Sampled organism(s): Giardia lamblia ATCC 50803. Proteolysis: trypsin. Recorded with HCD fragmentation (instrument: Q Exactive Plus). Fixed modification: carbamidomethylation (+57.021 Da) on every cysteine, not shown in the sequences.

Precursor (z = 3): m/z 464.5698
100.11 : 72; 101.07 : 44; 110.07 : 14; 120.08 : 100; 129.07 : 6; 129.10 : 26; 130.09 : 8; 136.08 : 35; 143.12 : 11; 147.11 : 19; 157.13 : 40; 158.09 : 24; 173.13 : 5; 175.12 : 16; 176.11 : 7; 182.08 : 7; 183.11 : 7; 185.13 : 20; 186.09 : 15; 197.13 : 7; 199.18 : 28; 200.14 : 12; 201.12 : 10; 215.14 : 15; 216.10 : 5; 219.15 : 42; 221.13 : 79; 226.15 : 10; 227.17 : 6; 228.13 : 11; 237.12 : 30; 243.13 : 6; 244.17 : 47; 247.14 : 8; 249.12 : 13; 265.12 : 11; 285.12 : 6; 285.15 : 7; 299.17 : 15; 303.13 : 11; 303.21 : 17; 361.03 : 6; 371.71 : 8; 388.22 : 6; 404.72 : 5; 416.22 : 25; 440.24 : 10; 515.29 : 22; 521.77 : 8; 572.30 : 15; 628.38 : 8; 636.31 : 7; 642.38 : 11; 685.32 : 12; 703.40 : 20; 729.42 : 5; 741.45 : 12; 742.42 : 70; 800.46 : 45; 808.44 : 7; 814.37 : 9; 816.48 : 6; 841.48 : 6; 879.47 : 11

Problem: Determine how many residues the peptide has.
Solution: 12 residues.

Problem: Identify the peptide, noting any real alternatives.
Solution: TFTYAGHEQLPK, probability 99%

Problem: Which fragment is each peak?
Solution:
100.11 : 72 [n/a]; 101.07 : 44 [immonium Q]; 110.07 : 14 [immonium H]; 120.08 : 100 [immonium F]; 129.07 : 6 [n/a]; 129.10 : 26 [y(1)-H2O+]; 130.09 : 8 [y(1)-NH3+]; 136.08 : 35 [immonium Y]; 143.12 : 11 [n/a]; 147.11 : 19 [y(1)+]; 157.13 : 40 [n/a]; 158.09 : 24 [n/a]; 173.13 : 5 [n/a]; 175.12 : 16 [n/a]; 176.11 : 7 [n/a]; 182.08 : 7 [n/a]; 183.11 : 7 [n/a]; 185.13 : 20 [n/a]; 186.09 : 15 [n/a]; 197.13 : 7 [n/a]; 199.18 : 28 [n/a]; 200.14 : 12 [n/a]; 201.12 : 10 [n/a]; 215.14 : 15 [n/a]; 216.10 : 5 [n/a]; 219.15 : 42 [n/a]; 221.13 : 79 [a(2)+]; 226.15 : 10 [y(2)-H2O+]; 227.17 : 6 [n/a]; 228.13 : 11 [n/a]; 237.12 : 30 [n/a]; 243.13 : 6 [n/a]; 244.17 : 47 [y(2)+]; 247.14 : 8 [n/a]; 249.12 : 13 [b(2)+]; 265.12 : 11 [n/a]; 285.12 : 6 [n/a]; 285.15 : 7 [n/a]; 299.17 : 15 [y(5)-NH3++]; 303.13 : 11 [n/a]; 303.21 : 17 [n/a]; 361.03 : 6 [n/a]; 371.71 : 8 [n/a]; 388.22 : 6 [n/a]; 404.72 : 5 [y(7)++]; 416.22 : 25 [n/a]; 440.24 : 10 [y(8)++]; 515.29 : 22 [n/a]; 521.77 : 8 [y(9)++]; 572.30 : 15 [y(10)++]; 628.38 : 8 [n/a]; 636.31 : 7 [n/a]; 642.38 : 11 [n/a]; 685.32 : 12 [n/a]; 703.40 : 20 [n/a]; 729.42 : 5 [n/a]; 741.45 : 12 [n/a]; 742.42 : 70 [n/a]; 800.46 : 45 [n/a]; 808.44 : 7 [y(7)+]; 814.37 : 9 [n/a]; 816.48 : 6 [n/a]; 841.48 : 6 [n/a]; 879.47 : 11 [y(8)+]

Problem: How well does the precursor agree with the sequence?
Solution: The error is -0.4 ppm relative to the theoretical m/z of 464.5700.

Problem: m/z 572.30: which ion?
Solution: m/z 572.30 = y(10)++; the last 10 residues (TYAGHEQLPK), charge 2+.